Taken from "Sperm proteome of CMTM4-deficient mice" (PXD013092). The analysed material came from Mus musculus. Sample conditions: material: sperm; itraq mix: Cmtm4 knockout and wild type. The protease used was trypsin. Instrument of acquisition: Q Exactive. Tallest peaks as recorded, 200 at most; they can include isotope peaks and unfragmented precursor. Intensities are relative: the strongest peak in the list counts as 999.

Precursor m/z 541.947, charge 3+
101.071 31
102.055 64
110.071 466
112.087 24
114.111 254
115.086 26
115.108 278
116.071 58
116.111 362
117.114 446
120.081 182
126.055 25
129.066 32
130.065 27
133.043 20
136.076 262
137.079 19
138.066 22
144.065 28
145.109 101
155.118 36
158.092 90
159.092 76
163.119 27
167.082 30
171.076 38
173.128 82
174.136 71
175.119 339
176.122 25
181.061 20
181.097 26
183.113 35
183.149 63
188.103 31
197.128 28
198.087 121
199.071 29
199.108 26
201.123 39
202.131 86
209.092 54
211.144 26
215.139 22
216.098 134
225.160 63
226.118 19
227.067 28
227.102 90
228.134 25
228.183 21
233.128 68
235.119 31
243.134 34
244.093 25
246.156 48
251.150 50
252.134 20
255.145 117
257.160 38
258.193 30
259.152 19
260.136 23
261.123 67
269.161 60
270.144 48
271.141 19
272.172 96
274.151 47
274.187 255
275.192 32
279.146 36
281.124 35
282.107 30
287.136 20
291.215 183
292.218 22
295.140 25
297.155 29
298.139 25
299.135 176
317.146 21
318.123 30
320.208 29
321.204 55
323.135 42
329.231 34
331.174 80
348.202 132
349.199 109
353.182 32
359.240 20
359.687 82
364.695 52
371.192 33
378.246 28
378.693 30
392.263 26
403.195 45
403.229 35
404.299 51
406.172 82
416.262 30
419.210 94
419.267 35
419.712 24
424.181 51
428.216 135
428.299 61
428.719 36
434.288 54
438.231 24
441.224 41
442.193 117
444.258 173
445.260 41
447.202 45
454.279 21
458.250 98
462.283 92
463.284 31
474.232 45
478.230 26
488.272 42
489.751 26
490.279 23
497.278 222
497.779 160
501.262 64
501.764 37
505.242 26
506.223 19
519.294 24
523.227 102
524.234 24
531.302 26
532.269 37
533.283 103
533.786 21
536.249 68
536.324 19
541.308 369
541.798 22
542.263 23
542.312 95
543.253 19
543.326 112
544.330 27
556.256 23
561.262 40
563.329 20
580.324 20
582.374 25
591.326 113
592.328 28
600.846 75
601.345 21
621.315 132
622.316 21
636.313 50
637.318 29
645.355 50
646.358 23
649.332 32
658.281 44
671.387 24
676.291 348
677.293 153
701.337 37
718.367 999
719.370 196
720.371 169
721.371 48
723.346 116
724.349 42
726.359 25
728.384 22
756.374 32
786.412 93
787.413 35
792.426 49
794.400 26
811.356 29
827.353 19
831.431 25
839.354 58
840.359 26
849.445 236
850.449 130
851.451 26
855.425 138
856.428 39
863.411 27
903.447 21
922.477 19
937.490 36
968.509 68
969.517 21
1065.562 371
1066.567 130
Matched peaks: 110.07 -> imm. H, 112.09 -> imm. R-NH3, 114.11 -> reporter, 115.11 -> reporter, 116.11 -> reporter, 117.11 -> reporter, 136.08 -> imm. Y, 137.08 -> imm. Y 13C, 144.07 -> b1+, 158.09 -> y1-NH3+, 159.09 -> imm. W, 175.12 -> y1+, 176.12 -> y1+ 13C, 227.10 -> b2-H2O+, 255.15 -> y2-NH3+, 272.17 -> y2+, 299.14 -> int(TNT-H2O), 317.15 -> int(TNT), 348.20 -> int(PLH), 359.69 -> y5++, 428.22 -> y6++, 428.72 -> y6++ 13C, 441.22 -> y3-NH3+, 442.19 -> b4-H2O+, 447.20 -> int(PYW), 458.25 -> y3+, 533.28 -> y8++, 533.79 -> y8++ 13C, 621.32 -> y4+, 622.32 -> y4+ 13C, 701.34 -> y5-NH3+, 718.37 -> y5+, 719.37 -> y5+ 13C, 720.37 -> y5+ 13C2, 721.37 -> y5+ 13C3, 794.40 -> int(PLHPYW), 855.43 -> y6+, 856.43 -> y6+ 13C, 968.51 -> y7+, 969.52 -> y7+ 13C, 1065.56 -> y8+, 1066.57 -> y8+ 13C
Candidate peptides:
1. (ac)-TTNTVPLHPYWPR, 99%
Mods: acetylation on the N-terminus
Formula: C76H110N20O20
Theoretical neutral mass: 1622.8205 Da
Matched intensity: 43%
From protein: 3-beta-hydroxysteroid-Delta(8),Delta(7)-isomerase (Ebp, P70245)
Measured neutral mass: 1622.819 Da
Residues whose order the peaks leave open: T2-V5